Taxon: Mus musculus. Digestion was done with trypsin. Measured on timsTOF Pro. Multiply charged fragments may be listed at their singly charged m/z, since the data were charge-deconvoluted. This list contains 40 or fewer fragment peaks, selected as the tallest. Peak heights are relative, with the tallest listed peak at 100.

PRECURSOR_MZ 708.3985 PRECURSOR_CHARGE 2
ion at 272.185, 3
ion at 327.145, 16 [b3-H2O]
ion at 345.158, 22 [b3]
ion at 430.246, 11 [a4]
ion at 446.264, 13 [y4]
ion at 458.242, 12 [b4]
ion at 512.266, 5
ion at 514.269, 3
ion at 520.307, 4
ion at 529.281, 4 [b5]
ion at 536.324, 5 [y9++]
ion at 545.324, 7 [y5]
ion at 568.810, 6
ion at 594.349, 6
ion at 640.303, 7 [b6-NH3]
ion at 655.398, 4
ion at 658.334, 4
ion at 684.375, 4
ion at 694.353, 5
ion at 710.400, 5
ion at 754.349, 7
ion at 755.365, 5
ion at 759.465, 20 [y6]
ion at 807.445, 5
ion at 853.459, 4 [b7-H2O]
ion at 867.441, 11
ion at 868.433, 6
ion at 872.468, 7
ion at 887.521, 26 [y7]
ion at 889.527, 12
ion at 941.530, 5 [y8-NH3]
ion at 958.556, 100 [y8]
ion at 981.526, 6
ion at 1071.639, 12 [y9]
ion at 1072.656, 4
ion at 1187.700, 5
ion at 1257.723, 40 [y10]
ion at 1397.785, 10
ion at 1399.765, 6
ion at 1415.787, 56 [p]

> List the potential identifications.
ASWIAQK(+86.04)VDLAK (confidence 90%)